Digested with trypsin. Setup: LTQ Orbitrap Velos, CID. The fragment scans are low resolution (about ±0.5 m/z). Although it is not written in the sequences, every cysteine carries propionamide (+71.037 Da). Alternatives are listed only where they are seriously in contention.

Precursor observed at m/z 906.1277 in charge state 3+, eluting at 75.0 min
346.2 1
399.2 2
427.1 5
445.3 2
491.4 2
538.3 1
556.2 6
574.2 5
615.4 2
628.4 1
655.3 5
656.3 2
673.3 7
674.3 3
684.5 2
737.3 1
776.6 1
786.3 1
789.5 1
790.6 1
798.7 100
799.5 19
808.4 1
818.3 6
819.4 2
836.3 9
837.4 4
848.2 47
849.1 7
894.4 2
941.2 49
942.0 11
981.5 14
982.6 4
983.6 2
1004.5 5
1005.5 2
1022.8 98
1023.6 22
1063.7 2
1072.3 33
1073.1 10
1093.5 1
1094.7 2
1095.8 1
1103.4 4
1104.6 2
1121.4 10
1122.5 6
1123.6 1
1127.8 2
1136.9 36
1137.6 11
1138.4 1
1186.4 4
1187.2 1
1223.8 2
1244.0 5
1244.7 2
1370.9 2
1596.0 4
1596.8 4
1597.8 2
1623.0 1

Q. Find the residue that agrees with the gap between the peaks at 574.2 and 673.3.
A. The difference is 99.1, which corresponds to valine (V), residue mass 99.1.

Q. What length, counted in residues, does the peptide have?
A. Residues: 24.

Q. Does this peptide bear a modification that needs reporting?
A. No.

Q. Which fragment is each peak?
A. y_9 (981.5); y_15 (1596.0); y_15^2 (798.7); y_16^2 +V (848.2); y_17^2 +W (941.2); y_18^2 +Y (1022.8); y_19^2 +V (1072.3); y_20^2 +E (1136.9); b_5 (574.2); b_6 +V (673.3); b_7 +Y (836.3); b_9 +WV (1121.4); b_4-H2O (427.1); b_5-H2O (556.2); b_6-H2O (655.3); b_7-H2O (818.3); b_8-H2O (1004.5); b_9-H2O (1103.4); b_6-H2O 13C (656.3); b_6 13C (674.3); b_7-H2O 13C (819.4); b_7 13C (837.4); y_9 13C (982.6); b_8-H2O 13C (1005.5); b_9-H2O 13C (1104.6); b_9 13C (1122.5); y_15 13C (1596.8)

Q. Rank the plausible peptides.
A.
* ETDVEVYWVPGAFEIPTVAMHVVK (almost certain)